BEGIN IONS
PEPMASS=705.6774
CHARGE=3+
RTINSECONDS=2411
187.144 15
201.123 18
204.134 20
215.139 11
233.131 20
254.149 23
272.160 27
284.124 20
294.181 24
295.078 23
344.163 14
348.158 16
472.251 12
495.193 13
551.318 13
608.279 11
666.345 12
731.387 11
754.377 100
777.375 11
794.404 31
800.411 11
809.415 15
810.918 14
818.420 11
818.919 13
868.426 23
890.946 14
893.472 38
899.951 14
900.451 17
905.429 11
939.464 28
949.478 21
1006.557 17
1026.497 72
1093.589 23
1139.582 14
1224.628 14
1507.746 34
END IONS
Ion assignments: {"294.181": "y2", "551.318": "y4", "666.345": "y5", "794.404": "y6", "893.472": "y7", "1006.557": "y8", "1093.589": "y9", "1224.628": "y10", "1507.746": "y13", "754.377": "y13^2", "810.918": "y14^2", "201.123": "b2", "348.158": "b3", "495.193": "b4", "608.279": "b5", "777.375": "y6-NH3", "284.124": "int. PAD", "295.078": "int. M[+15.9949]M[+15.9949]"}
ID: SLM[+15.9949]M[+15.9949]LPADMSLVQDKEFK
Conf.: 0.99
Competing matches: -
Molecular formula: C91H151N21O30S3
Calculated monoisotopic mass: 2114.0098 Da
Bonds covered: 12 of 17
Precursor neutral mass: 2114.010 Da
Order not shown by the fragments: S1-L2, P6-D8, K15-E16, F17-K18

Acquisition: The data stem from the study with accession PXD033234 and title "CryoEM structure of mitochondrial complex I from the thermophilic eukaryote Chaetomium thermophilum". Organism(s): Thermochaetoides thermophila. Digestion protease: trypsin. The spectra come from Orbitrap Fusion Lumos, and fragmentation was by HCD.